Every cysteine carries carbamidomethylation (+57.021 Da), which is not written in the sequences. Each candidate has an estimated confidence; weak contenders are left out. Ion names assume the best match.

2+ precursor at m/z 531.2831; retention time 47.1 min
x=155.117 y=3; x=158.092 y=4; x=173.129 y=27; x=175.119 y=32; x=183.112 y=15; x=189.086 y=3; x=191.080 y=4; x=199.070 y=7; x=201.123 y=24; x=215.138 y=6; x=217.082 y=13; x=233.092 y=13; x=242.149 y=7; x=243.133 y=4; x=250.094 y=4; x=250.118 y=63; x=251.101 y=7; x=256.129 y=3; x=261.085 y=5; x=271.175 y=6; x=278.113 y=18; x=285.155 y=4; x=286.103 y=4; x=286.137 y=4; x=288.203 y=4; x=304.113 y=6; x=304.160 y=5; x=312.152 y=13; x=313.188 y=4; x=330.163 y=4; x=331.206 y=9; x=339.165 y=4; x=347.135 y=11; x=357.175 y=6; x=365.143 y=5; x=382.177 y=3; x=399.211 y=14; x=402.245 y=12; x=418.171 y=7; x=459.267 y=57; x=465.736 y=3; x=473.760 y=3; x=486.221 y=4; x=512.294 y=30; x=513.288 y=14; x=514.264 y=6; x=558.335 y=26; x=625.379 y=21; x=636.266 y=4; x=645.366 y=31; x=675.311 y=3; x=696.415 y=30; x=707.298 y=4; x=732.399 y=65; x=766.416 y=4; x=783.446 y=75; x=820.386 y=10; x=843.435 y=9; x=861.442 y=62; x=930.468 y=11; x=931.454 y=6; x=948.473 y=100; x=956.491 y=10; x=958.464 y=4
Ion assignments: 175.119 y(1); 331.206 y(3); 402.245 y(4); 459.267 y(5); 558.335 y(6); 645.366 y(7); 732.399 y(8); 861.442 y(9); 948.473 y(10); 201.123 b(2); 330.163 b(3); 158.092 y(1)-NH3; 843.435 y(9)-H2O; 930.468 y(10)-H2O; 931.454 y(10)-NH3; 465.736 y(10)-H2O++; 183.112 b(2)-H2O; 312.152 b(3)-H2O; 486.221 b(5)-H2O; 173.129 a(2); 189.086 internal SE-CO; 199.070 internal SE-H2O; 217.082 internal SE; 285.155 internal VGAG; 286.103 internal SES-H2O; 304.113 internal SES
ID: ISESSVGAGVR, 99%
Modifications: none; Chemical formula: C43H76N14O17; Monoisotopic mass: 1060.5513 Da; Precursor mass error: +0.3 ppm; Explained intensity: 56%; Cleavages seen: 9 of 10; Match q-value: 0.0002; Precursor neutral mass: 1060.552 Da

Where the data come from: Sampled organism(s): Aquifex aeolicus. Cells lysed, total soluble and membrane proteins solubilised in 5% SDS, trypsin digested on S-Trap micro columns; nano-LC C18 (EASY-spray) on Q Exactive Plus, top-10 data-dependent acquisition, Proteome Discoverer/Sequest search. Experimental condition: strain: VF5; material: cells; medium: SME mineral medium with thiosulfate under H2/CO2; time: late exponential phase; extract: total protein extract (5% SDS), S-Trap digestion. Digestion was done with trypsin. Fragmentation mode: HCD.